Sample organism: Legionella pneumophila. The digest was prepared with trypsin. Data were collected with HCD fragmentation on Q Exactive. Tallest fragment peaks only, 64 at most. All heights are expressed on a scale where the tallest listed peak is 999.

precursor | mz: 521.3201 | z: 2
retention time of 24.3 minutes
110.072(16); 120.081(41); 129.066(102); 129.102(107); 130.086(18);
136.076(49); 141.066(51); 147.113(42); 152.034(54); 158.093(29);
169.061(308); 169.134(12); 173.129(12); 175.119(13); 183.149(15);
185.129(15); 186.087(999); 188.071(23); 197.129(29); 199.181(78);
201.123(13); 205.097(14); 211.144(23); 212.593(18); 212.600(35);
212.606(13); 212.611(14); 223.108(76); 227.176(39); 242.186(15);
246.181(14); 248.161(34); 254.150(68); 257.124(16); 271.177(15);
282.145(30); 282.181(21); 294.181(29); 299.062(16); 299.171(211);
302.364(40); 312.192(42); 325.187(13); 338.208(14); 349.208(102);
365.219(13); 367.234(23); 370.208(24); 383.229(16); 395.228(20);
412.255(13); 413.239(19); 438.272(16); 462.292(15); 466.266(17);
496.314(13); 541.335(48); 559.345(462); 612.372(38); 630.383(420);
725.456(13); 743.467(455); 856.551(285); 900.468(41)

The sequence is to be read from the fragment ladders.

The precursor at m/z 521.3201, charge 2+, has a neutral mass of 1040.626 Da.

Here is the y series, read from the C-terminus and starting from water plus a proton (19.018):
y1 147.113: +128.095 = K
y2 248.161: +101.048 = T
y3 349.208: +101.047 = T
y4 462.292: +113.084 = L/I
y5 559.345: +97.053 = P
y6 630.383: +71.038 = A
y7 743.467: +113.084 = L/I
y8 856.551: +113.084 = L/I
Delta (MH+ - last y): 185.08 = a gap, perhaps A + N, or G + Q

b series, N-terminal end first, starting from the mass of a proton (1.007):
b2 186.087: +185.080 = a gap, perhaps A + N, or G + Q
b3 299.171: +113.084 = L/I
b4 412.255: +113.084 = L/I

So far the sequence reads {185.080}LLAPLTTK, with masses in place of the unread parts. Mass does not tell L from I, so L stands for either.

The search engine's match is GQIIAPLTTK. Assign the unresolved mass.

- GQ: calculated 185.080, observed 185.080
The whole peptide comes to 1040.623 Da, against 1040.626 measured.

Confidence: near certain
Labelled peaks:
147.113  y1 +K
248.161  y2 +T
349.208  y3 +T
462.292  y4 +L
559.345  y5 +P
630.383  y6 +A
743.467  y7 +I
856.551  y8 +I
186.087  b2 +GQ
299.171  b3 +I
412.255  b4 +I
129.102  y1-H2O
130.086  y1-NH3
541.335  y5-H2O
612.372  y6-H2O
725.456  y7-H2O
169.061  b2-NH3
282.145  b3-NH3
395.228  b4-NH3
466.266  b5-NH3
158.093  a2
271.177  a3
183.149  int. PL-CO
185.129  int. IA
199.181  int. II-CO
211.144  int. PL
227.176  int. II
282.181  int. IAP
294.181  int. PLT-H2O
312.192  int. PLT
383.229  int. APLT
413.239  int. PLTT